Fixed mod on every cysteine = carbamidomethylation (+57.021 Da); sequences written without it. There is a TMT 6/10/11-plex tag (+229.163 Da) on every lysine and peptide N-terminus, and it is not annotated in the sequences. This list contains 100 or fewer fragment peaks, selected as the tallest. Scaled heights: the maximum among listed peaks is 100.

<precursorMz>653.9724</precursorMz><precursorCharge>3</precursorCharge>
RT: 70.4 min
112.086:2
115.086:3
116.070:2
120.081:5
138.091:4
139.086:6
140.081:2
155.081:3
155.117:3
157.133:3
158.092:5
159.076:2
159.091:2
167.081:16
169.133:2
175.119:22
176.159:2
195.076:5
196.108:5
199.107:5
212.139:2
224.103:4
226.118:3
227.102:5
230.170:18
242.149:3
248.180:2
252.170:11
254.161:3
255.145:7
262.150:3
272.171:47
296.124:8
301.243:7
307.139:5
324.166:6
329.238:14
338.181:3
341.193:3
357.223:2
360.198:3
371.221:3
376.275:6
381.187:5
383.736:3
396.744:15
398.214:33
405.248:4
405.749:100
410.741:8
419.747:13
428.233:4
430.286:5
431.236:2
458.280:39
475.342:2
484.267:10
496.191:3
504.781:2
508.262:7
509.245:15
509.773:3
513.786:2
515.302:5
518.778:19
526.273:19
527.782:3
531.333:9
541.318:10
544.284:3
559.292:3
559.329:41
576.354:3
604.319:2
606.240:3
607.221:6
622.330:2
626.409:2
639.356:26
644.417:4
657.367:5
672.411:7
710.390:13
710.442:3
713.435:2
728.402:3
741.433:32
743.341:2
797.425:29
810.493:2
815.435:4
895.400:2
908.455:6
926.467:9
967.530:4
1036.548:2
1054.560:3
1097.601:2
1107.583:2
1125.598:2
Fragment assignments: 175.119 = y1+ +R | 272.171 = y2+ +P | 496.191 = y4+ +GS(ph) | 895.400 = y8+ | 329.238 = b1+ +V | 458.280 = b2+ +E | 559.329 = b3+ +T | 672.411 = b4+ +L | 158.092 = y1-NH3+ | 254.161 = y2-H2O+ | 255.145 = y2-NH3+ | 341.193 = y3-H3PO4+ | 398.214 = y4-H3PO4+ | 526.273 = y5-H3PO4+ | 606.240 = y5-H2O+ | 607.221 = y5-NH3+ | 639.356 = y6-H3PO4+ | 710.390 = y7-H3PO4+ | 797.425 = y8-H3PO4+ | 926.467 = y9-H3PO4+ | 541.318 = b3-H2O+ | 741.433 = b5-H3PO4+ | 967.530 = b7-H3PO4+ | 1054.560 = b8-H3PO4+ | 1125.598 = b9-H3PO4+ | 301.243 = a1+ | 430.286 = a2+ | 531.333 = a3+ | 644.417 = a4+ | 159.076 = SA internal | 199.107 = PE-CO internal | 227.102 = PE internal | 242.149 = LQ internal | 112.086 = imm(R-NH3) | 230.170 = whole tag
Candidate: VETLS(ph)PESALQGS(ph)PR
Confidence: 99%
Alternatives: -
Formula: C74[13C]4H133N20[15N]O33P2
Calculated mass: 1958.8954 Da
Mass error: -0.0 ppm
Cleavages seen: 8 of 14

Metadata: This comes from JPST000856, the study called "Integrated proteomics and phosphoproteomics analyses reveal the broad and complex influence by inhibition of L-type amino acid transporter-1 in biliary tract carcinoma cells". Derived from Homo sapiens. The sample: strain: KKU-100; material: biliary tract cancer cells; extract: IMAC phosphopeptide enrichment. The digesting enzyme was trypsin. Spectrometer: Q Exactive.